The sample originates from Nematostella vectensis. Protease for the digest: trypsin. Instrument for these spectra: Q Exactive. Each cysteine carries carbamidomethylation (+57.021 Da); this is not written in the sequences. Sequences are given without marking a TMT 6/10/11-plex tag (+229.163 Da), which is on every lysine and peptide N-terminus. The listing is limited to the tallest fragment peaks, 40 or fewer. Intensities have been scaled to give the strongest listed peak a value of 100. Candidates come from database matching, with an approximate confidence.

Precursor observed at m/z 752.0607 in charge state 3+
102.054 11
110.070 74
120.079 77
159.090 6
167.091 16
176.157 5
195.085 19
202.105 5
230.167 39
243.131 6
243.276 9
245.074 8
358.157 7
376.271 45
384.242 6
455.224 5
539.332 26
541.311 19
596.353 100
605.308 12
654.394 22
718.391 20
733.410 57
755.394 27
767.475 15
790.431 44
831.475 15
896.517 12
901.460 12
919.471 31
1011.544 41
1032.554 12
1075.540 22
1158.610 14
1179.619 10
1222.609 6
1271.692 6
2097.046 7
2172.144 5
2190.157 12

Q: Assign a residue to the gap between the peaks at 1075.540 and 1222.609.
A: The step is 147.069; phenylalanine (F) has residue mass 147.068 and matches it.

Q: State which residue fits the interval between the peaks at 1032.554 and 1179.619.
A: Taking the difference yields 147.065, in agreement with phenylalanine (F), residue mass 147.068.

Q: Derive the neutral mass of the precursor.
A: 2253.160 Da, calculated as (m/z − 1.00728) × 3.

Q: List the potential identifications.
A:
* M[Oxidation]LDLLEDFLEGHGYK (0.99)

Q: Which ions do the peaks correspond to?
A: 102.054 = immonium E; 110.070 = immonium H; 120.079 = immonium F; 167.091 = int. GH-28; 195.085 = int. GH; 230.167 = tag ion; 243.131 = int. LE; 245.074 = int. ED; 358.157 = int. LED; 376.271 = y1; 539.332 = y2; 541.311 = b3-64; 596.353 = y3; 605.308 = b3; 654.394 = b4-64; 718.391 = b4; 733.410 = y4; 767.475 = b5-64; 790.431 = y5; 831.475 = b5; 896.517 = b6-64; 901.460 = y6-18; 919.471 = y6; 1011.544 = b7-64; 1032.554 = y7; 1075.540 = b7; 1158.610 = b8-64; 1179.619 = y8; 1222.609 = b8; 1271.692 = b9-64

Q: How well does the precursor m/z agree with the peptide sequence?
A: Calc. m/z 752.0658, error -6.8 ppm.